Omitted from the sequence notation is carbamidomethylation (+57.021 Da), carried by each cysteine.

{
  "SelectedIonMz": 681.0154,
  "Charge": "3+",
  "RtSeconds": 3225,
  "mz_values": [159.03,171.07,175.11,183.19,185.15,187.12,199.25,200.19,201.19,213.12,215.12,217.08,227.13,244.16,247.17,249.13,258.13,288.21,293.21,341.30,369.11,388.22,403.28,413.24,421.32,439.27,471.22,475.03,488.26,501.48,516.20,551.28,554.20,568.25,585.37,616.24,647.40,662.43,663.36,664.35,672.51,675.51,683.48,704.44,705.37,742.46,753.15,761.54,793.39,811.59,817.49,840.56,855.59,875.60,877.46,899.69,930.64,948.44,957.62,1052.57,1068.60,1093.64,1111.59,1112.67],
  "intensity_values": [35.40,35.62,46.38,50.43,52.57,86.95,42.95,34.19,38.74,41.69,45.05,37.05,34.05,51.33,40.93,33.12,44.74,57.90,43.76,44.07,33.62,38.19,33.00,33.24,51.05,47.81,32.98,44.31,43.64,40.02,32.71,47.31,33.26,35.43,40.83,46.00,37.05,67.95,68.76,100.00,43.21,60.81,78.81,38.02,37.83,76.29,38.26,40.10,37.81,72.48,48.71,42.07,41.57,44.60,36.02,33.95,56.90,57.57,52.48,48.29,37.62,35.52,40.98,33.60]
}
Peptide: KYEVLALLYHEPPEDD(-h2o)K (prob. 80%)
Measured neutral mass: 2040.024 Da
Explained peaks: y2 (244.16), b3 (421.32), y8++ (475.03), y4 (488.26), y5 (585.37), b6 (704.44), y13++ (761.54), b7 (817.49), y15++ (875.60), b15++ (899.69), b8 (930.64), y8 (948.44), b9 (1093.64), y9 (1111.59), y9 13C (1112.67)

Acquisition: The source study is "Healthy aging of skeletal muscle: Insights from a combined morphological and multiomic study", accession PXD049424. The sample analysed here came from Homo sapiens. Conditions of this sample: material: skeletal muscle biopsy; clinical group: healthy (no neuromuscular disorder); extract: whole tissue protein lysate, tryptic digest. The proteins underwent trypsin digestion. Fragmentation was carried out by HCD, with Orbitrap Fusion Lumos as the instrument. The fragment scans are low resolution (about ±0.5 m/z).